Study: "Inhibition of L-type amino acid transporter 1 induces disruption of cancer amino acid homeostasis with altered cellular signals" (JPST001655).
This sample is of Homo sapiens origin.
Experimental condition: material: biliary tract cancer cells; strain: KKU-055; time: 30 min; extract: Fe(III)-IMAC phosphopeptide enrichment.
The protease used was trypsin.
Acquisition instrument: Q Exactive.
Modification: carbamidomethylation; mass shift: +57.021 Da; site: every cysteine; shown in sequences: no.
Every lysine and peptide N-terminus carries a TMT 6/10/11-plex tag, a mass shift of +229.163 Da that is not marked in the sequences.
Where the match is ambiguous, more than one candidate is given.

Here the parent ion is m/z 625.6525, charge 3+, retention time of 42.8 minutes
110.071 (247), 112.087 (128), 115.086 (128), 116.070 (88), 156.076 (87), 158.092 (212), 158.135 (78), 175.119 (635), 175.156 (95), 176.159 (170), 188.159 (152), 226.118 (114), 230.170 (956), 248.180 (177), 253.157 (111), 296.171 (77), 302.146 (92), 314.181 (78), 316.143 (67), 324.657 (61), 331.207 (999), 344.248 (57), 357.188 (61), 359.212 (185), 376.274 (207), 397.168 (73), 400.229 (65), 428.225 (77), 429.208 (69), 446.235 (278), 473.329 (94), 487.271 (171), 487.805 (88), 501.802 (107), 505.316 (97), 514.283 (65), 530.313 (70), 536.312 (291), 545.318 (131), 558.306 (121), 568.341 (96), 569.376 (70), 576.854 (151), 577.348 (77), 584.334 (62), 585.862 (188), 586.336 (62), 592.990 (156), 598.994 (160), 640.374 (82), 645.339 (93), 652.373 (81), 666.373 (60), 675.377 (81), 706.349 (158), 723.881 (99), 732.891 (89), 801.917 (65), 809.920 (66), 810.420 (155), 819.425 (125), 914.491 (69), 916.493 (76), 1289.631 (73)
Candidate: S[Phospho]PHQVTPQADEK [0.35]
Matched peaks: 110.071 H immonium, 230.170 intact tag, 316.143 b3^2, 376.274 y1, 397.168 b1, 505.316 y2, 592.990 precursor-98^3, 916.493 y6